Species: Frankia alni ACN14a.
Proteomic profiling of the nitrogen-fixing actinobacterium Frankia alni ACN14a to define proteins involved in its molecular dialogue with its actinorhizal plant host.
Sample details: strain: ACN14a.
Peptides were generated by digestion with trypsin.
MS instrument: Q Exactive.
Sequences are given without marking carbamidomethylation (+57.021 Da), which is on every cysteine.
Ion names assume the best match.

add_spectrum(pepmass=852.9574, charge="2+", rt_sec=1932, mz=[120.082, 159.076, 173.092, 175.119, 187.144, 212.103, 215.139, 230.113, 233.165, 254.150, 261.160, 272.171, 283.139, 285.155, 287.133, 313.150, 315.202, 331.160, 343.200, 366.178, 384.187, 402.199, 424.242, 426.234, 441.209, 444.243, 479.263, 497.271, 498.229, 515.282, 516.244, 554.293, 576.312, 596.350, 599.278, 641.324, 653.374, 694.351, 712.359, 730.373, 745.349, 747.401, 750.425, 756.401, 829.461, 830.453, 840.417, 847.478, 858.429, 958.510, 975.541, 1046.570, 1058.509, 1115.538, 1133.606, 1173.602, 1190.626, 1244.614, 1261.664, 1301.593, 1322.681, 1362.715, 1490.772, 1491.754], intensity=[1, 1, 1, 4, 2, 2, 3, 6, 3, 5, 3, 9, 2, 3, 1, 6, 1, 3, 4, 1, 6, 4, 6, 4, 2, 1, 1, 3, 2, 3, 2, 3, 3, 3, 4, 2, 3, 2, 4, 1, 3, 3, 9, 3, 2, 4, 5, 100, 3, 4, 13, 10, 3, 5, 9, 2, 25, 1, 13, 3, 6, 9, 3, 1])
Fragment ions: {"847.478": "y9", "1190.626": "y13", "975.541": "y10", "1261.664": "y14", "1046.570": "y11", "750.425": "y8", "1362.715": "y15", "1133.606": "y12", "272.171": "y2", "384.187": "int. SAQP", "230.113": "int. TGA", "424.242": "y9^2", "254.150": "b3-18", "840.417": "b10-18", "958.510": "y10-17", "830.453": "y9-17", "343.200": "b4", "175.119": "y1", "426.234": "b5-18", "712.359": "b9-18", "215.139": "b2", "497.271": "b6-18", "596.350": "y6", "515.282": "b6", "858.429": "b10", "331.160": "int. TGAT", "653.374": "y7", "554.293": "b7-18", "1490.772": "y17", "187.144": "a2", "641.324": "b8-18", "1173.602": "y13-17", "212.103": "int. GPG", "315.202": "a4", "730.373": "b9", "159.076": "int. TG", "173.092": "int. AT", "444.243": "b5", "287.133": "int. SAQ", "366.178": "int. PGPGG", "479.263": "int. PGPGGL"}
Potential peptides:
#1 ITGATAGSAQPPGPGGLPR	99%
Chemical formula: C73H121N23O24 | Error: +2.8 ppm | Taxon: Frankia alni | Observed mass: 1703.900 Da